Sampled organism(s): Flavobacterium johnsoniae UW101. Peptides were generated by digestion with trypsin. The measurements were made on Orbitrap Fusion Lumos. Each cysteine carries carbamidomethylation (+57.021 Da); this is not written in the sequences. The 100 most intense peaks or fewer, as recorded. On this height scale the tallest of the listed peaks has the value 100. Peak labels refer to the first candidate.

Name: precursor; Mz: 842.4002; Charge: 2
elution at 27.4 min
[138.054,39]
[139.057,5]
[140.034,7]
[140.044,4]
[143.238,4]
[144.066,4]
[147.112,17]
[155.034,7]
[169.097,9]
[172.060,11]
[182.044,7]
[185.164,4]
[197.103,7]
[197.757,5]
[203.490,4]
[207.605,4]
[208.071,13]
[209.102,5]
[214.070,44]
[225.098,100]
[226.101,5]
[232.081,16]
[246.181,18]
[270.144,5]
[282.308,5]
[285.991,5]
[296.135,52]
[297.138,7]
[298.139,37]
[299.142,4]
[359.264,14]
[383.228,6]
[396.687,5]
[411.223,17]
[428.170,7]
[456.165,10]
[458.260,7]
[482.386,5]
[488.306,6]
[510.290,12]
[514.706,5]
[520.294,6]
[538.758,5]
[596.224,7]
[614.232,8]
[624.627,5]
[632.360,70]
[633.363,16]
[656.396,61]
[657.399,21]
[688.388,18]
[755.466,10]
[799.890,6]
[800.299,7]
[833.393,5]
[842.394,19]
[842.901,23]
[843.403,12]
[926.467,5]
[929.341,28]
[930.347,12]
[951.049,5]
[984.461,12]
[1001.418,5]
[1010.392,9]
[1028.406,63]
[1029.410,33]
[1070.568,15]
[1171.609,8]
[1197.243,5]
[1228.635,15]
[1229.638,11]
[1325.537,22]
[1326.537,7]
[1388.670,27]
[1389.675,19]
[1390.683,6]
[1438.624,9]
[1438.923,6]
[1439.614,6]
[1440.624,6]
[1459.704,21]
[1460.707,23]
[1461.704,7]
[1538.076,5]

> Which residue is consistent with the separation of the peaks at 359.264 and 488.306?
A difference of 129.042 is observed; it matches glutamate (E), residue mass 129.043.

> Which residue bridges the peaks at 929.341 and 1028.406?
Taking the difference yields 99.065, in agreement with valine (V), residue mass 99.068.

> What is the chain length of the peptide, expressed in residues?
16 amino acid residues.

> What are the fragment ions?
y1	147.112
int. PA	169.097
a2	197.103
int. HA	209.102
b2	225.098
b2+i	226.101
y2	246.181
b3	296.135
b3+i	297.138
int. PAE	298.139
int. PAE+i	299.142
y3	359.264
int. PAEI	411.223
a4	428.170
b4	456.165
y4	488.306
int. PAEIV	510.290
b10^2	514.706
b6-H2O	596.224
b6	614.232
y6	656.396
y6+i	657.399
y7	755.466
b8	800.299
p-H2O^2	833.393
b9	929.341
b9+i	930.347
b10-H2O	1010.392
b10	1028.406
b10+i	1029.410
y10	1070.568
y11	1171.609
y12	1228.635
y12+i	1229.638
b13	1325.537
b13+i	1326.537
y13	1388.670
y13+i	1389.675
y13+2i	1390.683
b14	1438.624
y14	1459.704
y14+i	1460.707
y14+2i	1461.704

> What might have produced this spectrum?
SHACGTGEEVPAEIVK, almost certain, 99%